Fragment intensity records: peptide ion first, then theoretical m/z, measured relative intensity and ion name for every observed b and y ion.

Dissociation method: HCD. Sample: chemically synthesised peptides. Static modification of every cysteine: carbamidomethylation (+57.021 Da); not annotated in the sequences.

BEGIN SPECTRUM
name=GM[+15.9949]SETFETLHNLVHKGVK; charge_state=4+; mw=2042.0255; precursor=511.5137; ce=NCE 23
m/z (Th)|intensity|annotation
147.1128|2|y1
205.0641|31|b2
284.6819|2|y5++
292.0962|6|b3
303.2027|1|y3
415.9191|4|y11+++
421.1388|1|b4
431.2976|1|y4
447.7796|1|y8++
458.9333|2|y12+++
507.9561|8|y13+++
516.3091|10|y9++
522.1865|2|b5
541.6386|29|y14+++
568.3566|4|y5
572.8511|3|y10++
584.6528|8|y15+++
613.6635|100|y16+++
623.3749|13|y11++
632.9806|1|b17+++
687.8962|18|y12++
761.4304|16|y13++
811.9543|42|y14++
894.5519|1|y8
END SPECTRUM

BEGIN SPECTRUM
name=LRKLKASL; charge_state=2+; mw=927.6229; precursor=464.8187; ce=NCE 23
m/z (Th)|intensity|annotation
132.1019|10|y1
219.1339|33|y2
270.1924|5|b2
290.1711|10|y3
320.2368|16|b5++
355.7554|43|b6++
398.2874|4|b3
399.2714|100|b7++
408.2767|97|y7++
418.2660|8|y4
511.3715|6|b4
639.4664|39|b5
659.4450|10|y6
710.5035|32|b6
815.5461|4|y7
END SPECTRUM

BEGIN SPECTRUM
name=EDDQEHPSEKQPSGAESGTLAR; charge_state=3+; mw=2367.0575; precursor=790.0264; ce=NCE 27
m/z (Th)|intensity|annotation
523.2673|59|y11++
598.2467|6|b10++
604.3413|16|y6
662.2760|30|b11++
710.8024|6|b12++
733.3839|11|y7
754.2639|26|b6
804.4210|6|y8
807.9077|46|y16++
861.4424|23|y9
876.4372|11|y17++
948.4745|22|y10
1045.5272|100|y11
1067.3912|7|b9
1195.4862|19|b10
1323.5448|9|b11
END SPECTRUM

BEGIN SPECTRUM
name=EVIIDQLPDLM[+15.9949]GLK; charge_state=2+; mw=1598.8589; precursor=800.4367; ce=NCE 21
m/z (Th)|intensity|annotation
147.1128|3|y1
229.1183|18|b2
260.1969|1|y2
317.2183|5|y3
342.2024|35|b3
455.2864|13|b4
464.2537|3|y4
515.7837|1|y9++
570.3134|7|b5
573.2972|1|y10++
577.3378|3|y5
629.8392|8|y11++
686.3812|20|y12++
692.3647|2|y6
698.3719|16|b6
735.9155|1|y13++
789.4175|100|y7
811.4560|32|b7
902.5016|20|y8
908.5088|1|b8
1023.5357|1|b9
1030.5602|11|y9
1136.6198|1|b10
1145.5870|35|y10
1258.6711|20|y11
1283.6552|2|b11
1340.6766|1|b12
1371.7552|3|y12
1453.7607|1|b13
END SPECTRUM

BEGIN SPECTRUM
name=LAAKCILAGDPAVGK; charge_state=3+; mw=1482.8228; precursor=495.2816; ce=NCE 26
m/z (Th)|intensity|annotation
147.1128|2|y1
185.1284|21|b2
204.1343|10|y2
236.1499|10|y5++
256.1656|1|b3
272.6492|1|b5++
293.6634|2|y6++
303.2027|9|y3
329.1913|9|b6++
357.6927|5|y8++
374.2398|3|y4
384.2605|2|b4
385.7333|9|b7++
414.2347|2|y9++
421.2519|3|b8++
449.7626|1|b9++
471.2926|79|y5
507.2761|1|b10++
544.2912|15|b5
586.3195|14|y6
614.8395|3|y12++
643.3409|68|y7
650.3581|22|y13++
657.3752|82|b6
685.8766|19|y14++
714.3781|100|y8
770.4593|21|b7
827.4622|15|y9
841.4964|2|b8
898.5179|1|b9
940.5462|2|y10
1013.5448|2|b10
1100.5769|4|y11
END SPECTRUM

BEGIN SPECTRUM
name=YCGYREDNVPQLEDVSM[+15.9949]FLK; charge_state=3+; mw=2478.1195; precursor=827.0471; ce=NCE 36
m/z (Th)|intensity|annotation
147.1128|18|y1
260.1969|15|y2
324.1013|12|b2
381.1227|6|b3
407.2653|18|y3
472.6820|2|b7++
529.7034|6|b8++
544.1860|2|b4
554.3007|8|y4
579.2377|3|b9++
641.3327|20|y5
661.8367|6|y11++
700.2872|6|b5
711.3708|2|y12++
740.4011|12|y6
829.3298|3|b6
855.4280|13|y7
944.3567|51|b7
984.4706|16|y8
1058.3997|100|b8
1097.5547|16|y9
1157.4680|45|b9
1225.6133|4|y10
1322.6660|6|y11
1382.5793|3|b11
END SPECTRUM

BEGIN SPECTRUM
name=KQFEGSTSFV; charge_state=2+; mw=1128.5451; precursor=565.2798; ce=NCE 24
m/z (Th)|intensity|annotation
118.0863|34|y1
257.1608|2|b2
265.1547|56|y2
339.1663|1|b6++
352.1867|7|y3
389.6901|1|b7++
404.2292|6|b3
433.2061|6|b8++
453.2344|4|y4
506.7404|6|b9++
533.2719|11|b4
540.2664|1|y5
590.2933|3|b5
597.2878|3|y6
677.3253|9|b6
726.3304|3|y7
778.3730|21|b7
865.4050|100|b8
873.3989|4|y8
1012.4734|67|b9
END SPECTRUM

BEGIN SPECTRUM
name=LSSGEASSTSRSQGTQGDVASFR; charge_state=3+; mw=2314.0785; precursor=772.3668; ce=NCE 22
m/z (Th)|intensity|annotation
201.1234|33|b2
288.1554|3|b3
345.1768|4|b4
409.2194|6|y3
474.2195|20|b5
480.2565|8|y4
545.2566|17|b6
579.3250|7|y5
626.7994|4|y12++
632.2886|6|b7
639.7997|7|b13++
668.3104|5|b14++
694.3519|5|y6
704.8500|9|y13++
718.8342|11|b15++
719.3206|9|b8
748.3660|20|y14++
751.3734|25|y7
782.8635|11|b16++
798.8899|26|y15++
811.3743|5|b17++
842.4059|45|y16++
868.8877|8|b18++
879.4319|9|y8
885.9219|100|y17++
921.4404|91|y18++
985.9617|16|y19++
1014.4725|31|y20++
1037.5011|19|y10
1057.9885|73|y21++
1101.5045|20|y22++
END SPECTRUM

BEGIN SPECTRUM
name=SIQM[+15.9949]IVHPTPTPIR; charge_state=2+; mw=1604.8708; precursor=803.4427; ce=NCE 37
m/z (Th)|intensity|annotation
175.1190|15|y1
201.1234|11|b2
329.1819|27|b3
385.2558|5|y3
459.7614|6|y8++
476.2173|22|b4
583.3562|14|y5
589.3014|9|b5
684.4039|6|y6
688.3698|3|b6
781.4567|100|y7
825.4287|3|b7
918.5156|56|y8
1017.5840|35|y9
1130.6681|12|y10
END SPECTRUM